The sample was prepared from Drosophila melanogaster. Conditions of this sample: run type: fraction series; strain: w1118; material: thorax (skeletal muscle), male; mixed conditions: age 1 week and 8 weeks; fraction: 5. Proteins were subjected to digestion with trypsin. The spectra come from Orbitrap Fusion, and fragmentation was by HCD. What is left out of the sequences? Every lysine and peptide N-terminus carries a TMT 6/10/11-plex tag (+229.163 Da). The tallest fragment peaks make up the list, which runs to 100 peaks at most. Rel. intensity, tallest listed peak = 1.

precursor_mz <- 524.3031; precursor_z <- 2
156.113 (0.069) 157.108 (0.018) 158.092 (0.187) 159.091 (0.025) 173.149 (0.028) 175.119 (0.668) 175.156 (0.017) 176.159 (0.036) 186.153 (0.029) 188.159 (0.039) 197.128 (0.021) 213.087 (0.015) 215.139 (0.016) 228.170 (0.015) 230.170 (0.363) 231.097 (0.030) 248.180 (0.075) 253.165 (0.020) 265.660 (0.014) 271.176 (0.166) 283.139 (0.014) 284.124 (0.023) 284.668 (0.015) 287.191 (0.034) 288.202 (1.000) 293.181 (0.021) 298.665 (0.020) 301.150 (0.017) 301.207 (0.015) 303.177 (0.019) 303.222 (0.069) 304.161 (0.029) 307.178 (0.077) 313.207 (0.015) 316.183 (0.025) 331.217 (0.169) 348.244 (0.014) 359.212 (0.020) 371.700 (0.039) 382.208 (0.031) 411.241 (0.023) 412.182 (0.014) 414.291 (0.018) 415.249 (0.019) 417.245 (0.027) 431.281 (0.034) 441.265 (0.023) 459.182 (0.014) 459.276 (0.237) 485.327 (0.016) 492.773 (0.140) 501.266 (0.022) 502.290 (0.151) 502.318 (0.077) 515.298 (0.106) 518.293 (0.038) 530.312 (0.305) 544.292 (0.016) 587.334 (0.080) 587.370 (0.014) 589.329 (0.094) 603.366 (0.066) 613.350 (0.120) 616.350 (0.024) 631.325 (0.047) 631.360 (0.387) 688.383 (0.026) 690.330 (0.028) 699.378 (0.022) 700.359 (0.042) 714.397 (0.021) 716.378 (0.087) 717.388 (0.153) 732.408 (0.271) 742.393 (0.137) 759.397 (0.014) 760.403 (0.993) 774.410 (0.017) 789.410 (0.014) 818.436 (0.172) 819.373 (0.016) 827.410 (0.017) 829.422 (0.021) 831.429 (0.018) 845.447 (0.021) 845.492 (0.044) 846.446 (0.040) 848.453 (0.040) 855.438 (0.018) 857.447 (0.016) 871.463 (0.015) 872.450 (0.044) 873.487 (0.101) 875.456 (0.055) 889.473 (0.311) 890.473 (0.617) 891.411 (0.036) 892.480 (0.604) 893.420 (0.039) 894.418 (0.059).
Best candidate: TQATELR (very high)
Mods: only the fixed ones | Theoretical neutral mass: 1046.5923 Da | Share of listed intensity explained: 62% | Protein: RNA-binding protein lark (lark, Q94901) | Taxon: Drosophila melanogaster
Fragment annotation:
- 157.108: y1-H2O
- 158.092: y1-NH3
- 175.119: y1
- 213.087: internal TE-H2O
- 230.170: cleaved tag
- 231.097: internal TE
- 271.176: y2-NH3
- 283.139: internal QAT-H2O
- 288.202: y2
- 301.150: internal QAT
- 303.222: a1
- 331.217: b1
- 417.245: y3
- 431.281: a2
- 441.265: b2-H2O
- 459.276: b2
- 501.266: y4-NH3
- 502.318: a3
- 515.298: precursor-H2O++
- 518.293: y4
- 530.312: b3
- 589.329: y5
- 603.366: a4
- 613.350: b4-H2O
- 631.360: b4
- 699.378: y6-H2O
- 700.359: y6-NH3
- 717.388: y6
- 732.408: a5
- 742.393: b5-H2O
- 760.403: b5
- 845.492: a6
- 873.487: b6